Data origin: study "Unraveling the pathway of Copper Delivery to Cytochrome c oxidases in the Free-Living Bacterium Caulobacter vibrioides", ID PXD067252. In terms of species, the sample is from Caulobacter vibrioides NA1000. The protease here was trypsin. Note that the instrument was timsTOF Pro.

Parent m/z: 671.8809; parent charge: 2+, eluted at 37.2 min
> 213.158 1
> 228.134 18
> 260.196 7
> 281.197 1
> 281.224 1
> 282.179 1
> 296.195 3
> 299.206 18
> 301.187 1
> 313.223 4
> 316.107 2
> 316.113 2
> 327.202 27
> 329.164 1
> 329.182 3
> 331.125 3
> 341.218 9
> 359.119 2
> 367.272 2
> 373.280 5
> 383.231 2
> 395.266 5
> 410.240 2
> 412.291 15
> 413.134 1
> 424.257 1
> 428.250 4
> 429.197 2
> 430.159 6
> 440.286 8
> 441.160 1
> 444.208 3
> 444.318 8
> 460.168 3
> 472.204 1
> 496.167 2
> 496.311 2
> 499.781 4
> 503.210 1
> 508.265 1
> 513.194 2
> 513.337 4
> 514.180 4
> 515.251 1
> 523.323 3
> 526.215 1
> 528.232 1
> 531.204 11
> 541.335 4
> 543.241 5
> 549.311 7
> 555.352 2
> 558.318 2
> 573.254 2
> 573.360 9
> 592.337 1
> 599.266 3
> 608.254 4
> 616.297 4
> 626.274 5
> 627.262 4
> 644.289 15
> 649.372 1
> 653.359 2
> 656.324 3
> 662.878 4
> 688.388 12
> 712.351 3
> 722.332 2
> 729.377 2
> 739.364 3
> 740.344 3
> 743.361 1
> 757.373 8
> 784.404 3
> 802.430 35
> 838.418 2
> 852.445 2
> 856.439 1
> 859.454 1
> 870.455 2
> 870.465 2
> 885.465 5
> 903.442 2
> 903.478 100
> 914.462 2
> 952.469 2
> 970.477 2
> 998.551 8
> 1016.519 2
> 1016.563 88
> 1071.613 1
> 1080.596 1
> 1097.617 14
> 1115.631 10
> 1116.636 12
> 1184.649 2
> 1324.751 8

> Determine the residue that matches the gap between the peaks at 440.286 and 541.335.
That is a gap of 101.049, so it matches threonine (T) (residue mass 101.048).

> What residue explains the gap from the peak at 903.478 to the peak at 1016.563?
Measured gap 113.085 versus residue mass 113.084: a match to leucine or isoleucine (L/I).

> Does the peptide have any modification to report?
Modifications to report: none.

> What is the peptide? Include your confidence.
GGLVLTNDEAIIK
Confidence in the match: firm

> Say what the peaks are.
213.158 = internal LV | 228.134 = b3 | 260.196 = y2 | 299.206 = a4 | 316.113 = internal DEA | 327.202 = b4 | 329.182 = internal LTN | 331.125 = internal TND | 359.119 = internal NDE | 373.280 = y3 | 412.291 = a5 | 428.250 = internal VLTN | 429.197 = internal DEAI | 430.159 = internal NDEA | 440.286 = b5 | 444.208 = internal LTND | 444.318 = y4 | 460.168 = internal TNDE | 499.781 = y9-H2O(2+) | 513.337 = a6 | 523.323 = b6-H2O | 541.335 = b6 | 549.311 = y10-H2O(2+) | 555.352 = y5-H2O | 558.318 = y10(2+) | 573.360 = y5 | 662.878 = precursor-H2O(2+) | 688.388 = y6 | 802.430 = y7 | 885.465 = y8-H2O | 903.478 = y8 | 952.469 = b10-H2O | 970.477 = b10 | 998.551 = y9-H2O | 1016.563 = y9 | 1097.617 = y10-H2O | 1115.631 = y10 | 1116.636 = y10+i